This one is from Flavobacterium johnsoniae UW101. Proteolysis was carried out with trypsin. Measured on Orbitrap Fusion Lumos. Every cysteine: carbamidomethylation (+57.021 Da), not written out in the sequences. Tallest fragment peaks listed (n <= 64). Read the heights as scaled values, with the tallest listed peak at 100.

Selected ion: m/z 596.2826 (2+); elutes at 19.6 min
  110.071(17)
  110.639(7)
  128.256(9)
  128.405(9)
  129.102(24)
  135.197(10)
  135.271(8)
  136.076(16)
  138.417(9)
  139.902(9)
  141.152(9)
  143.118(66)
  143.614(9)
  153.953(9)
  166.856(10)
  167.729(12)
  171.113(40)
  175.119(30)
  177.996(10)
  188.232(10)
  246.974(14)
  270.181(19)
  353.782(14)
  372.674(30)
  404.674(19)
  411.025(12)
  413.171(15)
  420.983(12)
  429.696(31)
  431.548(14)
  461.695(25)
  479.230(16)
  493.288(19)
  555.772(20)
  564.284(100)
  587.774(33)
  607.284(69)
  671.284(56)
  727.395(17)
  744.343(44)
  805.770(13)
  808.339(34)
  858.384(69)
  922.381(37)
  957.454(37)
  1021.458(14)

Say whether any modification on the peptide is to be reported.
Yes - oxidation on M7.

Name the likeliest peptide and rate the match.
GIVNHGM[Oxidation]YER
Confidence in the match: secure

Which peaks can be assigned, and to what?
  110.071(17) H immonium
  110.639(7) unknown
  128.256(9) unknown
  128.405(9) unknown
  129.102(24) unknown
  135.197(10) unknown
  135.271(8) unknown
  136.076(16) Y immonium
  138.417(9) unknown
  139.902(9) unknown
  141.152(9) unknown
  143.118(66) a2
  143.614(9) unknown
  153.953(9) unknown
  166.856(10) unknown
  167.729(12) unknown
  171.113(40) b2
  175.119(30) y1
  177.996(10) unknown
  188.232(10) unknown
  246.974(14) unknown
  270.181(19) b3
  353.782(14) unknown
  372.674(30) y6-CH4SO 2+
  404.674(19) y6 2+
  411.025(12) unknown
  413.171(15) unknown
  420.983(12) unknown
  429.696(31) y7-CH4SO 2+
  431.548(14) unknown
  461.695(25) y7 2+
  479.230(16) unknown
  493.288(19) unknown
  555.772(20) unknown
  564.284(100) prec-CH4SO 2+
  587.774(33) prec-NH3 2+
  607.284(69) y5-CH4SO
  671.284(56) y5
  727.395(17) unknown
  744.343(44) y6-CH4SO
  805.770(13) unknown
  808.339(34) y6
  858.384(69) y7-CH4SO
  922.381(37) y7
  957.454(37) y8-CH4SO
  1021.458(14) y8

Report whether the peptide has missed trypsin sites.
The peptide contains none.

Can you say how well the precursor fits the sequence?
Theoretical m/z 596.2824; mass error +0.3 ppm.